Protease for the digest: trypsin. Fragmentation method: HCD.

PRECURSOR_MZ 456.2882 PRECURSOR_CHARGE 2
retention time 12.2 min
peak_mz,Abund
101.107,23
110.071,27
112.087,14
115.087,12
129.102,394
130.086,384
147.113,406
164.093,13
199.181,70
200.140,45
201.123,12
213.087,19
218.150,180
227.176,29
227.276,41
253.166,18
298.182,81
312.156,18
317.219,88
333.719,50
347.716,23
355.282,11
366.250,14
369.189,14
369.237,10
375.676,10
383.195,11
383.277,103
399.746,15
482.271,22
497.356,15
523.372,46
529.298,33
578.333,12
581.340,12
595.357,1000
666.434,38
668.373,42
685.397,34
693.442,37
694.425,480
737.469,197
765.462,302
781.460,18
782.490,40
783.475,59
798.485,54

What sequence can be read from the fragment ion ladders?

Neutral mass 910.562 Da (precursor m/z 456.2882, 2+).

y series | from C-terminus | start H2O + H+ (19.018):
y1 147.113: +128.095 = K
y2 218.150: +71.037 = A
y3 317.219: +99.069 = V
y5 529.298: +212.079 = a gap that could be D + P
y6 685.397: +156.099 = R
y7 798.485: +113.088 = L/I
Final y -> MH+: 113.08 = L/I

b fragments, read from the N-terminus, starting with one proton (1.007):
b2 227.176: +226.169 = a mass that would fit L/I + L/I
b3 383.277: +156.101 = R
b5 595.357: +212.080 = a gap that could be D + P
b6 694.425: +99.068 = V
b7 765.462: +71.037 = A
From the final b ion to the full peptide (MH+, water subtracted): 128.10 = K

What the steps support is LLR(212.080 Da)VAK; they leave the rest open. L is written for L/I.

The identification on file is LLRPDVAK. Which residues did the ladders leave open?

- PD: calculated 212.080, observed 212.080
Calculated mass 910.560 Da; observed 910.562 Da.

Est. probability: 0.99
Labelled peaks: b5 (595.357), b6 (694.425), y1 (147.113), y1-H2O (129.102), y1-NH3 (130.086), b7 (765.462), a7 (737.469), y2 (218.150), b3 (383.277), y3 (317.219), b5^2 (298.182), a2 (199.181), y7 (798.485), y2-H2O (200.140), y6-NH3 (668.373), a6 (666.434), y6 (685.397), y5 (529.298), b2 (227.176), imm. K (101.107), b6^2 (347.716), int. LRPD (482.271), int. PD (213.087), int. PDV (312.156), y7-NH3 (781.460), y7^2 (399.746), imm. R-NH3 (112.087), int. RPD (369.189), b3-NH3 (366.250), y2-NH3 (201.123), b5-NH3 (578.333), a3 (355.282), int. PDVA (383.195)